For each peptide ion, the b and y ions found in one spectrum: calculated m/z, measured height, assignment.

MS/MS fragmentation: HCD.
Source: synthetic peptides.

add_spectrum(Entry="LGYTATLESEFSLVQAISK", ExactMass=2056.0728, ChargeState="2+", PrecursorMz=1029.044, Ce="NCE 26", peaks=[
    (147.113,6,"y1"),
    (171.113,1,"b2"),
    (234.145,60,"y2"),
    (334.176,11,"b3"),
    (347.229,28,"y3"),
    (418.266,40,"y4"),
    (435.224,19,"b4"),
    (506.261,28,"b5"),
    (546.325,56,"y5"),
    (561.314,1,"y10++"),
    (607.309,27,"b6"),
    (645.393,34,"y6"),
    (720.393,28,"b7"),
    (758.477,18,"y7"),
    (845.509,50,"y8"),
    (849.435,27,"b8"),
    (862.459,7,"y16++"),
    (936.467,10,"b9"),
    (943.991,6,"y17++"),
    (972.502,3,"y18++"),
    (992.578,56,"y9"),
    (1065.510,13,"b10"),
    (1121.620,35,"y10"),
    (1208.652,100,"y11"),
    (1212.578,11,"b11"),
    (1299.610,4,"b12"),
    (1337.695,99,"y12"),
    (1412.694,2,"b13"),
    (1450.779,43,"y13"),
    (1511.763,8,"b14"),
    (1551.826,41,"y14"),
    (1622.864,13,"y15"),
    (1723.911,2,"y16"),
    (1823.943,2,"b17")
])

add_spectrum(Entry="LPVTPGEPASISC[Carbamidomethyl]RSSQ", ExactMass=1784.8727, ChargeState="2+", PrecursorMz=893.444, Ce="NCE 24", peaks=[
    (147.076,6,"y1"),
    (211.144,13,"b2"),
    (310.213,13,"b3"),
    (411.260,49,"b4"),
    (546.759,2,"y10++"),
    (688.317,63,"y13++"),
    (694.377,22,"b7"),
    (724.304,9,"y6"),
    (738.841,35,"y14++"),
    (776.893,3,"b15++"),
    (788.375,5,"y15++"),
    (820.409,6,"b16++"),
    (836.902,36,"y16++"),
    (837.388,16,"y7"),
    (924.420,4,"y8"),
    (1062.583,3,"b11"),
    (1092.510,47,"y10"),
    (1221.553,3,"y11"),
    (1278.574,8,"y12"),
    (1375.627,100,"y13"),
    (1476.675,20,"y14"),
    (1575.743,7,"y15")
])

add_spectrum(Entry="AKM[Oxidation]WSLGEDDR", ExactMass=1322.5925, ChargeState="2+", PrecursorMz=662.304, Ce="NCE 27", peaks=[
    (175.119,23,"y1"),
    (200.139,82,"b2"),
    (290.146,65,"y2"),
    (347.175,30,"b3"),
    (405.173,11,"y3"),
    (533.254,16,"b4"),
    (534.215,6,"y4"),
    (562.737,23,"y9++"),
    (591.237,61,"y5"),
    (620.286,8,"b5"),
    (626.785,30,"y10++"),
    (704.321,41,"y6"),
    (733.370,12,"b6"),
    (790.392,2,"b7"),
    (791.353,73,"y7"),
    (919.434,3,"b8"),
    (977.432,100,"y8"),
    (1034.461,24,"b9"),
    (1124.468,78,"y9"),
    (1149.488,9,"b10")
])

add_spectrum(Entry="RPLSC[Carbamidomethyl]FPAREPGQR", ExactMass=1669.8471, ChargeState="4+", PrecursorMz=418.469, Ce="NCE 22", peaks=[
    (175.119,1,"y1"),
    (254.161,2,"b2"),
    (304.167,9,"y8+++"),
    (307.658,1,"b5++"),
    (353.189,1,"y9+++"),
    (367.245,2,"b3"),
    (371.701,1,"y6++"),
    (381.192,2,"b6++"),
    (406.533,1,"y10+++"),
    (407.220,3,"y7++"),
    (455.746,100,"y8++"),
    (457.252,3,"y4"),
    (529.281,11,"y9++"),
    (607.809,1,"b10++"),
    (609.296,3,"y10++"),
    (614.308,20,"b5"),
    (652.812,1,"y11++"),
    (761.376,2,"b6")
])

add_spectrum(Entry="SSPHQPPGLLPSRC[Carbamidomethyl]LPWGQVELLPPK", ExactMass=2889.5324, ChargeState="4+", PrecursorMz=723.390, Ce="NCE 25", peaks=[
    (147.113,3,"y1"),
    (171.113,1,"y3++"),
    (175.071,2,"b2"),
    (244.166,11,"y2"),
    (317.651,1,"b6++"),
    (341.218,100,"y3"),
    (394.688,1,"b8++"),
    (398.252,7,"y7++"),
    (409.183,2,"b4"),
    (451.230,26,"b9++"),
    (454.302,9,"y4"),
    (462.282,3,"y8++"),
    (490.792,2,"y9++"),
    (505.589,3,"b14+++"),
    (507.772,30,"b10++"),
    (537.242,25,"b5"),
    (543.284,5,"b15+++"),
    (556.298,1,"b11++"),
    (567.386,9,"y5"),
    (575.635,3,"b16+++"),
    (626.342,22,"y16+++"),
    (632.358,11,"y11++"),
    (634.294,2,"b6"),
    (637.661,2,"b17+++"),
    (656.668,4,"b18+++"),
    (664.036,2,"y17+++"),
    (696.429,31,"y6"),
    (699.355,5,"b19+++"),
    (732.377,7,"b20+++"),
    (757.880,4,"b14++"),
    (768.916,4,"y13++"),
    (775.392,6,"b21+++"),
    (785.440,4,"y21+++"),
    (788.369,6,"b8"),
    (795.497,21,"y7"),
    (814.422,46,"b15++"),
    (862.949,2,"b16++"),
    (883.132,2,"b24+++"),
    (890.482,3,"y15++"),
    (901.453,34,"b9"),
    (906.163,2,"y24+++"),
    (923.556,6,"y8"),
    (939.009,72,"y16++"),
    (955.988,9,"b17++"),
    (980.578,17,"y9"),
    (984.499,9,"b18++"),
    (995.551,4,"y17++"),
    (1014.537,12,"b10"),
    (1048.528,14,"b19++"),
    (1162.584,5,"b21++"),
    (1166.657,3,"y10"),
    (1219.126,4,"b22++"),
    (1263.710,2,"y11"),
    (1536.824,2,"y13")
])

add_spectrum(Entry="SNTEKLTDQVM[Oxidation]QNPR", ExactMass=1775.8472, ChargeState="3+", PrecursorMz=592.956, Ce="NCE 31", peaks=[
    (175.119,9,"y1"),
    (202.082,33,"b2"),
    (272.172,33,"y2"),
    (303.130,7,"b3"),
    (331.158,18,"y5++"),
    (380.692,15,"y6++"),
    (386.215,21,"y3"),
    (432.173,5,"b4"),
    (444.721,11,"y7++"),
    (445.217,9,"b8++"),
    (509.246,8,"b9++"),
    (514.273,55,"y4"),
    (558.780,3,"b10++"),
    (560.267,6,"b5"),
    (661.309,100,"y5"),
    (673.348,19,"y11++"),
    (673.352,19,"b6"),
    (737.870,9,"y12++"),
    (760.377,25,"y6"),
    (774.399,6,"b7"),
    (788.393,28,"y13++"),
    (845.415,2,"y14++"),
    (888.436,8,"y7"),
    (889.426,18,"b8"),
    (1003.463,4,"y8"),
    (1017.485,19,"b9"),
    (1104.510,5,"y9"),
    (1116.553,3,"b10"),
    (1217.594,3,"y10")
])

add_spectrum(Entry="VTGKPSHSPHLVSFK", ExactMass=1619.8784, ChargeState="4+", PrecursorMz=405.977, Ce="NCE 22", peaks=[
    (147.113,1,"y1"),
    (201.123,5,"b2"),
    (294.181,1,"y2"),
    (297.186,1,"y5++"),
    (343.514,1,"b10+++"),
    (351.194,1,"y9+++"),
    (354.195,1,"b7++"),
    (365.716,1,"y6++"),
    (381.209,5,"b11+++"),
    (381.213,5,"y3"),
    (397.711,1,"b8++"),
    (412.556,3,"y11+++"),
    (414.242,4,"y7++"),
    (443.242,1,"b13+++"),
    (446.238,1,"b9++"),
    (455.254,2,"y12+++"),
    (457.758,2,"y8++"),
    (474.261,26,"y13+++"),
    (480.282,3,"y4"),
    (492.265,1,"b14+++"),
    (507.944,100,"y14+++"),
    (514.767,5,"b10++"),
    (526.288,2,"y9++"),
    (569.804,1,"y10++"),
    (571.309,1,"b11++"),
    (593.366,2,"y5"),
    (618.330,27,"y11++"),
    (620.844,1,"b12++"),
    (664.359,1,"b13++"),
    (682.378,1,"y12++"),
    (710.888,1,"y13++"),
    (730.425,1,"y6"),
    (794.416,1,"b8"),
    (827.477,2,"y7"),
    (914.509,1,"y8"),
    (1138.600,1,"y10")
])

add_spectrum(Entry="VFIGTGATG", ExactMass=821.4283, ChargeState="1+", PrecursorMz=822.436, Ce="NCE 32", peaks=[
    (177.087,20,"y2"),
    (247.144,100,"b2"),
    (248.124,6,"y3"),
    (305.146,3,"y4"),
    (360.228,7,"b3"),
    (406.193,9,"y5"),
    (417.250,10,"b4"),
    (463.215,12,"y6"),
    (518.297,3,"b5"),
    (575.319,4,"b6"),
    (576.299,15,"y7"),
    (646.356,4,"b7"),
    (723.367,2,"y8"),
    (747.404,1,"b8")
])

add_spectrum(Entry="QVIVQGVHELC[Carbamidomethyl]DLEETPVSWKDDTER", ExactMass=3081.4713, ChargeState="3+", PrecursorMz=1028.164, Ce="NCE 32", peaks=[
    (175.119,32,"y1"),
    (228.134,47,"b2"),
    (341.218,38,"b3"),
    (405.209,29,"y3"),
    (440.287,12,"b4"),
    (518.738,15,"y8++"),
    (520.236,23,"y4"),
    (616.799,52,"y10++"),
    (625.367,6,"b6"),
    (635.263,18,"y5"),
    (667.323,21,"y11++"),
    (689.843,11,"b12++"),
    (763.358,25,"y6"),
    (949.437,25,"y7"),
    (974.478,8,"b17++"),
    (1036.469,47,"y8"),
    (1046.978,8,"y17++"),
    (1135.538,16,"y9"),
    (1180.029,13,"y19++"),
    (1232.591,100,"y10"),
    (1258.074,14,"y21++"),
    (1333.638,24,"y11"),
    (1371.637,14,"y23++"),
    (1462.681,17,"y12")
])

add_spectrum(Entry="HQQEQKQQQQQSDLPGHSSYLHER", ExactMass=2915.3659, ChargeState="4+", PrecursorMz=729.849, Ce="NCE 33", peaks=[
    (175.119,19,"y1"),
    (266.125,45,"b2"),
    (394.183,10,"b3"),
    (441.220,16,"y3"),
    (446.220,9,"y7++"),
    (454.223,10,"b7++"),
    (514.749,30,"y8++"),
    (518.252,9,"b8++"),
    (523.226,17,"b4"),
    (554.305,18,"y4"),
    (582.281,9,"b9++"),
    (591.786,89,"y10++"),
    (646.311,6,"b10++"),
    (648.328,54,"y11++"),
    (651.284,32,"b5"),
    (675.988,7,"b17+++"),
    (704.998,13,"b18+++"),
    (717.368,19,"y5"),
    (734.009,7,"b19+++"),
    (749.358,20,"y13++"),
    (779.379,14,"b6"),
    (804.400,58,"y6"),
    (811.369,58,"b13++"),
    (813.387,13,"y14++"),
    (841.737,7,"y21+++"),
    (867.911,15,"b14++"),
    (877.416,10,"y15++"),
    (884.423,10,"y22+++"),
    (891.432,100,"y7"),
    (944.948,15,"b16++"),
    (1028.491,13,"y8"),
    (1085.512,21,"y9"),
    (1182.565,39,"y10")
])

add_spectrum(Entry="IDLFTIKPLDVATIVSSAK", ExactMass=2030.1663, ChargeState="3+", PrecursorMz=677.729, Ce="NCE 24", peaks=[
    (147.113,22,"y1"),
    (229.118,71,"b2"),
    (342.202,45,"b3"),
    (392.214,24,"y4"),
    (491.282,62,"y5"),
    (578.834,44,"b10++"),
    (600.845,28,"y12++"),
    (604.366,47,"y6"),
    (664.893,29,"y13++"),
    (705.414,98,"y7"),
    (771.959,100,"y15++"),
    (776.451,48,"y8"),
    (845.493,82,"y16++"),
    (902.035,75,"y17++"),
    (943.038,29,"b18++"),
    (959.548,50,"y18++"),
    (1156.661,25,"b10"),
    (1200.683,33,"y12")
])